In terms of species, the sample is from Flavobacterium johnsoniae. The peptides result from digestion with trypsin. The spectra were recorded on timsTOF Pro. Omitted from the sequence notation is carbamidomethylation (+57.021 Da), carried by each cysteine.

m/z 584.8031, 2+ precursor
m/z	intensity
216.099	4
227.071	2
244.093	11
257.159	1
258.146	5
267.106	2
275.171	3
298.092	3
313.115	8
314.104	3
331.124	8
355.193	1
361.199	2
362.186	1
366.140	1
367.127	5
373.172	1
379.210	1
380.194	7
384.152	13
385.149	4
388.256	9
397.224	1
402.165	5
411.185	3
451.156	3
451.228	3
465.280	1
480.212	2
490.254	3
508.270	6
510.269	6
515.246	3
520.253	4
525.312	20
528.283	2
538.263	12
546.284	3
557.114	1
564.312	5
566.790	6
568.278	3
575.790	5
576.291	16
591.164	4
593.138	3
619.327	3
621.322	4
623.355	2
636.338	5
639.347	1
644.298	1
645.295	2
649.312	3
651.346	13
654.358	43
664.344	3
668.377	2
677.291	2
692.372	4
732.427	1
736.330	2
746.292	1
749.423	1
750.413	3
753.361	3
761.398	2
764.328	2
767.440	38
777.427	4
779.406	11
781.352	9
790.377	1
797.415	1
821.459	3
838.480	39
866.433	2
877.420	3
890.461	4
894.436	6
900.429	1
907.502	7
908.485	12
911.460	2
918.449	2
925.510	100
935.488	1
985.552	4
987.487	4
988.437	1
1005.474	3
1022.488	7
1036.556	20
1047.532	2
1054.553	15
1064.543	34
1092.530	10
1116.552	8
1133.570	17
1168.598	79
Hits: {"NESAIEHLQK": "99%"}
Modified residues: none
Formula: C49H81N15O18
Theoretical neutral mass: 1167.5884 Da
Intensity explained: 67%
From protein: Glycerol-3-phosphate dehydrogenase (SAMN05444388_10950, A0A1M5RXL9)
Protein positions: 36-45
Measured neutral mass: 1167.592 Da
Marked peaks:
ion	m/z
a2	216.099
b2	244.093
y2-H2O	257.159
y2-NH3	258.146
y2	275.171
b3-H2O	313.115
b3	331.124
internal HLQ	379.210
internal IEH	380.194
b4-H2O	384.152
y3	388.256
b4	402.165
internal AIEH	451.228
b5	515.246
y4	525.312
precursor-H2O^2	575.790
precursor-NH3^2	576.291
y5-H2O	636.338
y5	654.358
y6-H2O	749.423
y6-NH3	750.413
b7-NH3	764.328
y6	767.440
b7	781.352
y7-NH3	821.459
y7	838.480
a8	866.433
b8	894.436
y8-H2O	907.502
y8-NH3	908.485
y8	925.510
b9-NH3	1005.474
b9	1022.488
y9-H2O	1036.556
y9	1054.553
precursor	1168.598